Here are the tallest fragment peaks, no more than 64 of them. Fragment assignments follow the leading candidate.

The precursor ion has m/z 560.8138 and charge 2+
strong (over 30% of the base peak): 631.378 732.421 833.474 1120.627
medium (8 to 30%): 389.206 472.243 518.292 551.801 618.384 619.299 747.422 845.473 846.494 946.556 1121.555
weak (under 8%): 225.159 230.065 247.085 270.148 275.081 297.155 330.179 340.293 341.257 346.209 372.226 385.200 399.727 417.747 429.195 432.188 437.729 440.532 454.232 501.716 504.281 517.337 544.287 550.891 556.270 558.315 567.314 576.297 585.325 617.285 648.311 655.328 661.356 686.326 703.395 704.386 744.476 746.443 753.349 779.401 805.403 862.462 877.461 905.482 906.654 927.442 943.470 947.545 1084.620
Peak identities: [(518.292, "y3+ +EK(hib)R"), (631.378, "y4+ +I"), (732.421, "y5+ +T"), (833.474, "y6+ +T"), (946.556, "y7+ +L"), (389.206, "b4+"), (372.226, "y2-NH3+"), (270.148, "b3-H2O+"), (472.243, "b5-H2O+"), (585.325, "b6-H2O+"), (551.801, "p-H2O++"), (1120.627, "p+"), (558.315, "int TIEK(hib)")]
Possible sequences:
1. SSLTTIEK(hib)R 90%
Elemental formula: C47H85N13O18
Calculated monoisotopic mass: 1119.6136 Da
Error: -0.5 ppm
Explained intensity: 59%
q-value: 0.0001
Observed mass: 1119.613 Da
Residues whose order the peaks leave open: E7-R9

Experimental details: The specimen is from Mus musculus. The sample: material: kidney. Digestion: trypsin. Source instrument: timsTOF Pro. Processing: isotope clusters collapsed and converted to charge 1; other peaks left as measured.